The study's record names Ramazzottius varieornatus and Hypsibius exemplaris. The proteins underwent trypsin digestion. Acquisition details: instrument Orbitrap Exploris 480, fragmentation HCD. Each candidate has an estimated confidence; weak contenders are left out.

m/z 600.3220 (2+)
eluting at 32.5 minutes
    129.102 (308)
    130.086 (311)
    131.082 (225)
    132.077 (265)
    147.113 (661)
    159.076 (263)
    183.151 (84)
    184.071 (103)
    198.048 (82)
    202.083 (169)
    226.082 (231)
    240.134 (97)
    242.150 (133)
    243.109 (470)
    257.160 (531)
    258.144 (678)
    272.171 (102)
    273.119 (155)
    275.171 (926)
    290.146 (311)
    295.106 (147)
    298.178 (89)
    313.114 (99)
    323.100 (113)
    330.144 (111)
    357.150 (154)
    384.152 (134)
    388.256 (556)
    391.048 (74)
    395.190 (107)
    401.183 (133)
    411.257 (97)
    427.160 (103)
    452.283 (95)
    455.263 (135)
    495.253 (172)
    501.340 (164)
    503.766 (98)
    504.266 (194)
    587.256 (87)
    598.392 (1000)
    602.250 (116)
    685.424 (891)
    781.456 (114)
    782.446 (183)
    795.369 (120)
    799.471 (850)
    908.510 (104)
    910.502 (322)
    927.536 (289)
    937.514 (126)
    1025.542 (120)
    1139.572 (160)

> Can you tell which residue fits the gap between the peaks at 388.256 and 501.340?
Observed difference: 113.084. Matching residue: leucine or isoleucine (L/I). Residue mass: 113.084.

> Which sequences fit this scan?
ASNQNSPLIQK
Estimated probability: 99%

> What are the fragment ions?
y1-18 = 129.102 | y1-17 = 130.086 | a2 = 131.082 | y1 = 147.113 | b2 = 159.076 | internal-SN-18 = 184.071 | internal-SN = 202.083 | internal-IQ = 242.150 | internal-NQ = 243.109 | y2-18 = 257.160 | y2-17 = 258.144 | b3 = 273.119 | y2 = 275.171 | internal-SPL = 298.178 | internal-NQN = 357.150 | b4-17 = 384.152 | y3 = 388.256 | internal-SPLI = 411.257 | internal-PLIQ = 452.283 | y8-18(2+) = 455.263 | y4 = 501.340 | y5 = 598.392 | b6 = 602.250 | y6 = 685.424 | y7-18 = 781.456 | y7-17 = 782.446 | b8-17 = 795.369 | y7 = 799.471 | y8-17 = 910.502

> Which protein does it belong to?
ZP domain-containing protein (BV898_01090, A0A1W0XD55, Hypsibius exemplaris), residues 94 to 104.

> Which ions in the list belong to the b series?
b2, b3 and b6.

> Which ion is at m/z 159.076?
Peak at m/z 159.076, assigned b2: the first 2 residues (AS), charge 1+.